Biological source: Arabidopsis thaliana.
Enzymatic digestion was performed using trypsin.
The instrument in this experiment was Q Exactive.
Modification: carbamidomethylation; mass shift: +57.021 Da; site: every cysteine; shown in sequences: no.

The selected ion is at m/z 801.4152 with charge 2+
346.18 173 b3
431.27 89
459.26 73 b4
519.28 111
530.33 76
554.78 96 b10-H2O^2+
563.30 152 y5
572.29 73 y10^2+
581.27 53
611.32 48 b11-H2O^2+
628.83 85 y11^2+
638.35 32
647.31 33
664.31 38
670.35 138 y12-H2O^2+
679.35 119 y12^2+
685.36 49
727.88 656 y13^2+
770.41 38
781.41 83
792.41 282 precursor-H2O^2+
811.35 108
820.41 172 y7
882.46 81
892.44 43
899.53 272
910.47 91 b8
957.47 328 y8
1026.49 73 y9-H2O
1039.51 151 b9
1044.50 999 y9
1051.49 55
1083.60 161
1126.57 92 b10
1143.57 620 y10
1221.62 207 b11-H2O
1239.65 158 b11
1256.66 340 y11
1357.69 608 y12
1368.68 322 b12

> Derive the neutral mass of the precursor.
Subtract 1.00728 from the m/z and multiply the result by 2: 1600.816 Da.

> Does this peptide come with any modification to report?
Nope.

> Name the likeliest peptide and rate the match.
* FPTLVSHQESLESK - 0.99

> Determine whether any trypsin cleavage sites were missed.
No, none.